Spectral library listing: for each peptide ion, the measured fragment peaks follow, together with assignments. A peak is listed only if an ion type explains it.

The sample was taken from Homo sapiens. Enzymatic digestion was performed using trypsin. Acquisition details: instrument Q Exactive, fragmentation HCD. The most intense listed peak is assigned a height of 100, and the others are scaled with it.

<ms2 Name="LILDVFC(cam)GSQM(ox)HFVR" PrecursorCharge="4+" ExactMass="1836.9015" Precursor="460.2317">
<mz_values>133.042 175.118 187.107 199.180 201.122 215.101 218.058 219.148 227.174 229.117 247.143 274.186 279.659 305.089 308.104 328.185 340.257 342.200 353.178 362.169 379.834 408.694 421.253 428.855 441.269 455.284 457.234 475.254 480.227 489.232 526.357 537.248 554.352 558.312 560.240 560.736 569.247 610.782 641.349 642.780 692.314 705.347 749.827 769.406 833.403 856.438 913.459 920.436 977.458</mz_values>
<intensity_values>49 38 8 79 6 7 11 6 59 19 5 26 6 10 7 48 8 22 5 6 13 12 41 6 55 59 38 9 19 90 22 46 37 47 12 31 100 8 25 22 5 19 7 8 9 7 10 7 13</intensity_values>
<assignment>"imm. C(cam)" "y1" "int. DV-28" "a2" "int. LD-28" "int. DV" "int. C(cam)G" "int. VF-28" "b2" "int. LD" "int. VF" "y2" "y4(2+)" "int. C(cam)GS" "int. FC(cam)" "int. LDV" "b3" "int. ILD" "y5(2+)" "int. DVF" "y9(3+)" "y6-17(2+)" "y3" "y10(3+)" "int. ILDV" "b4" "y8-64(2+)" "int. LDVF" "y8-18(2+)" "y8(2+)" "a5" "y9-64(2+)" "b5" "y4" "y9-18(2+)" "y9-17(2+)" "y9(2+)" "y10-64(2+)" "y5-64" "y10(2+)" "y11(2+)" "y5" "y12(2+)" "y6-64" "y6" "y7-64" "y8-64" "y7" "y8"</assignment>
</ms2>
Confidence: confident, 99%

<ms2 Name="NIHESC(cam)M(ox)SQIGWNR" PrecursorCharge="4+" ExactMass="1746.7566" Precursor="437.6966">
<mz_values>159.090 171.112 175.118 198.087 200.138 216.097 228.134 229.609 244.107 272.134 289.161 365.193 371.149 444.668 475.240 479.179 488.188 494.235 532.261 581.264 645.342 741.294 888.326 957.346</mz_values>
<intensity_values>9 4 18 4 13 8 4 7 6 11 29 4 4 7 31 6 8 4 100 5 23 11 8 4</intensity_values>
<assignment>"imm. W" "int. IG" "y1" "int. SQ-18" "a2" "int. SQ" "b2" "y3-17(2+)" "int. GW" "y2-17" "y2" "b3" "b6(2+)" "b7(2+)" "y3" "b8-18(2+)" "b8(2+)" "b4" "y4" "b5" "y5" "b6" "b7" "b8-18"</assignment>
</ms2>
Confidence: confident, 99%